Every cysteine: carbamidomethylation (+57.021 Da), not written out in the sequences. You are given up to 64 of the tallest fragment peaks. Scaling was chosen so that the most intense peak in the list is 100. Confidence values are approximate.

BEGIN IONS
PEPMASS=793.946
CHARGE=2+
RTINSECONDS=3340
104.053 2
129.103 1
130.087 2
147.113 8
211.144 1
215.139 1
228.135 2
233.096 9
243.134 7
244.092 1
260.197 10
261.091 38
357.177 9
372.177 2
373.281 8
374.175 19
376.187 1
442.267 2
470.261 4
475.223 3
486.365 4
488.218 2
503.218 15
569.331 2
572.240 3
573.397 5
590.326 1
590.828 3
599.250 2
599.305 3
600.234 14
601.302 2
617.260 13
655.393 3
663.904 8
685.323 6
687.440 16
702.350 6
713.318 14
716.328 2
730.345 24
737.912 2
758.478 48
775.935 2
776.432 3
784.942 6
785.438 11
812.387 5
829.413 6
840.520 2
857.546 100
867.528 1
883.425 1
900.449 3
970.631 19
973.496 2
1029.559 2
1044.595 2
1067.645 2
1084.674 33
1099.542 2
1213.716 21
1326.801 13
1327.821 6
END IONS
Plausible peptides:
1) MELENIVANSLLLK (prob. 99%)
Modified residues: none
Calculated mass: 1585.8749 Da
Bond coverage: 12 of 13
Marked peaks: 104.053 is imm. M, 129.103 is y1-H2O, 130.087 is y1-NH3, 147.113 is y1, 215.139 is EL-CO internal, 228.135 is NI internal, 233.096 is a2, 243.134 is EL internal, 244.092 is EN internal, 260.197 is y2, 261.091 is b2, 357.177 is LEN internal, 372.177 is ELE internal, 373.281 is y3, 374.175 is b3, 470.261 is LENI internal, 475.223 is a4, 486.365 is y4, 503.218 is b4, 573.397 is y5, 599.250 is b5-H2O, 600.234 is b5-NH3, 617.260 is b5, 655.393 is y12-NH3(2+), 663.904 is y12(2+), 687.440 is y6, 702.350 is a6, 713.318 is b6-NH3, 730.345 is b6, 758.478 is y7, 784.942 is precursor-H2O(2+), 785.438 is precursor-NH3(2+), 812.387 is b7-NH3, 829.413 is b7, 840.520 is y8-NH3, 857.546 is y8, 883.425 is b8-NH3, 900.449 is b8, 970.631 is y9, 1067.645 is y10-NH3, 1084.674 is y10, 1213.716 is y11, 1326.801 is y12

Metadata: Experimental condition: run type: standard. Fragmented using HCD. The peptides are synthetic standards.